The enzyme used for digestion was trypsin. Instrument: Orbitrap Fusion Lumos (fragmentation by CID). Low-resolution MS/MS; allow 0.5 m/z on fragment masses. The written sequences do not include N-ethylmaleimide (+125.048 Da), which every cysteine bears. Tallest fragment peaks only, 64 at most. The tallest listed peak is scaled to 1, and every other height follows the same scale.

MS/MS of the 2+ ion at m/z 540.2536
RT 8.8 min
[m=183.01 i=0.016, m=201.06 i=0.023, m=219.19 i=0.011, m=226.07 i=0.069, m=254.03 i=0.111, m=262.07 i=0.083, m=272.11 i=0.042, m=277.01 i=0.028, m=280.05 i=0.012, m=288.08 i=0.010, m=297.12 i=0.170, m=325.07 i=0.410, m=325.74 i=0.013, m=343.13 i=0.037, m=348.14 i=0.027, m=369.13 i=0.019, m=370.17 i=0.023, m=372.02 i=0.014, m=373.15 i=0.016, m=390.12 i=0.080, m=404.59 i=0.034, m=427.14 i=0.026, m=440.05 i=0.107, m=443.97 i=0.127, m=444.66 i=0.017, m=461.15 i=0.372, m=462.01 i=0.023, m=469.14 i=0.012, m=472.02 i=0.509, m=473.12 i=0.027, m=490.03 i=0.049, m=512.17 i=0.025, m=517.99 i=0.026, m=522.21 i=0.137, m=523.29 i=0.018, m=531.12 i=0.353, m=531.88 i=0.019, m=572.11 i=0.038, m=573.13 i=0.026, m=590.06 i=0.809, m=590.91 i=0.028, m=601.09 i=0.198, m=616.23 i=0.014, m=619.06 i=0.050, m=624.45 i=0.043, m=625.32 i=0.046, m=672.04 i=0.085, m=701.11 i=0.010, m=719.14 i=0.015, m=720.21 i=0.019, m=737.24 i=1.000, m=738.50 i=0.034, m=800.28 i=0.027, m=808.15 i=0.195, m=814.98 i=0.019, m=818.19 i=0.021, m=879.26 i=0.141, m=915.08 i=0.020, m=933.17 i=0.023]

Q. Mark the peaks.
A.
| m/z | ion |
|---|---|
| 201.06 | b2 |
| 254.03 | b3-H2O |
| 262.07 | y2 |
| 272.11 | b3 |
| 325.07 | b4-H2O |
| 343.13 | b4 |
| 390.12 | y3 |
| 404.59 | y7²⁺ |
| 440.05 | y8²⁺ |
| 443.97 | y4-NH3 |
| 461.15 | y4 |
| 462.01 | y4 M+1 |
| 472.02 | b5-H2O |
| 473.12 | b5-H2O M+1 |
| 490.03 | b5 |
| 531.12 | precursor-H2O²⁺ |
| 572.11 | y5-H2O |
| 590.06 | y5 |
| 590.91 | y5 M+1 |
| 601.09 | b6-H2O |
| 619.06 | b6 |
| 672.04 | b7-H2O |
| 737.24 | y6 |
| 800.28 | b8-H2O |
| 808.15 | y7 |
| 818.19 | b8 |
| 879.26 | y8 |

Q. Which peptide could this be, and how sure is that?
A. EAAAFEAQDK
Assignment confidence: very strong, 99%
Runners-up: none in contention

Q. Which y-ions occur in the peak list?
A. y2, y3, y4, y5, y6, y7 and y8.

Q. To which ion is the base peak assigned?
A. The m/z 737.24 peak is y6, meaning the last 6 residues (FEAQDK), charge 1+.

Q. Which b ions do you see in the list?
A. b2, b3, b4, b5, b6 and b8.